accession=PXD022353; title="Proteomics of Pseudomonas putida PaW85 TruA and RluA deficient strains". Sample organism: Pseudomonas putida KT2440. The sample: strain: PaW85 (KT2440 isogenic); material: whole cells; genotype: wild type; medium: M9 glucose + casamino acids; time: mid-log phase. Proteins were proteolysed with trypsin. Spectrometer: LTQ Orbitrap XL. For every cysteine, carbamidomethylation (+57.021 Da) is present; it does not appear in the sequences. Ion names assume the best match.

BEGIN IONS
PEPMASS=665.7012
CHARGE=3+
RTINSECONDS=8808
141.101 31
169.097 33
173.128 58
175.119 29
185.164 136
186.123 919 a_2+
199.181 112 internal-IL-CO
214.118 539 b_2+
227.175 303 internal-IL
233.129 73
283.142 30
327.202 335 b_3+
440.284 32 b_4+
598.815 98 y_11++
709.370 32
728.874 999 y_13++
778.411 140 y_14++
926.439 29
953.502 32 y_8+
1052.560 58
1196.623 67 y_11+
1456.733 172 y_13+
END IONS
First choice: NVILVPYSGVAHEQLVEK
Chance of being right: 0.90
Other candidates: none in contention
Mods: none
Theoretical neutral mass: 1994.0837 Da
Error: -1.0 ppm
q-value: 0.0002
Protein match: DUF4935 domain-containing protein (PP_4451, Q88EL1)
Location: 96-113
Order taken from the database: N1-V2, P6-Y7, S8-V10, A11-K18